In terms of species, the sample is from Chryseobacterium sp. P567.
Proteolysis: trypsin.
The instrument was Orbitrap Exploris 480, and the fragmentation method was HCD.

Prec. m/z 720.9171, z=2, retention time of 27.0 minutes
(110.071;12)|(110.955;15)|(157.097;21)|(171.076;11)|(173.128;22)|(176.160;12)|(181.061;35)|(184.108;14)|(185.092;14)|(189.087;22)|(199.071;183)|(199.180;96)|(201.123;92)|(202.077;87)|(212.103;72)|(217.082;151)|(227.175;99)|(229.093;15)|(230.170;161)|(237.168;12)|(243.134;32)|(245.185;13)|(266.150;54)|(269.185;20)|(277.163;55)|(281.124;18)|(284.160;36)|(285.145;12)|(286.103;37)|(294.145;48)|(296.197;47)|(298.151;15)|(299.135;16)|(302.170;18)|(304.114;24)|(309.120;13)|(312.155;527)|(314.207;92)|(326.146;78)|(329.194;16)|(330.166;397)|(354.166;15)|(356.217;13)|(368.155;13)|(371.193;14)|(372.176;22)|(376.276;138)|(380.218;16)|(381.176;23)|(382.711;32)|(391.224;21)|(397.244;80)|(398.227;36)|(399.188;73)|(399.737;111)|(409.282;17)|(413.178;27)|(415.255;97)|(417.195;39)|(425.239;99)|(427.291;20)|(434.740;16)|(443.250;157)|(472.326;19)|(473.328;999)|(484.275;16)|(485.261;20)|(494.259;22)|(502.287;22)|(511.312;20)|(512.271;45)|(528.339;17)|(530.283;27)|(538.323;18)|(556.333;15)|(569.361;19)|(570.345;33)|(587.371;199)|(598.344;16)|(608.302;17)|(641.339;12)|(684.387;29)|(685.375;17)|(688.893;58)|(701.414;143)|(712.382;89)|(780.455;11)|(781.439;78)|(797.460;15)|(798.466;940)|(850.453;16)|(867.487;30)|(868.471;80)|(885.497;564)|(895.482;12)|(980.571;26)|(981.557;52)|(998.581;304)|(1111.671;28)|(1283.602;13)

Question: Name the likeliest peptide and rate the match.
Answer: ESLILSPNNPK[+229.1629] (prob. 0.99)

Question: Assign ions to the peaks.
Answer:
internal SP-28	157.097
internal SL-28	173.128
internal PN-28	184.108
internal SP	185.092
a2	189.087
b2-18	199.071
internal LI-28	199.180
internal SL	201.123
internal PN	212.103
b2	217.082
internal LI	227.175
internal NN	229.093
whole tag	230.170
internal SPN-18	281.124
internal SLI-18	296.197
internal SPN	299.135
a3	302.170
b3-18	312.155
internal SLI	314.207
internal PNN	326.146
b3	330.166
y1	376.276
y5-17^2	391.224
y5^2	399.737
internal SPNN	413.178
a4	415.255
b4-18	425.239
internal SLIL	427.291
y6-17^2	434.740
b4	443.250
y2	473.328
a5	528.339
b5-18	538.323
b5	556.333
y3-18	569.361
y3-17	570.345
y3	587.371
y4-17	684.387
y4	701.414
y5-17	781.439
y5	798.466
y6-18	867.487
y6-17	868.471
y6	885.497
y7-18	980.571
y7-17	981.557
y7	998.581
y8	1111.671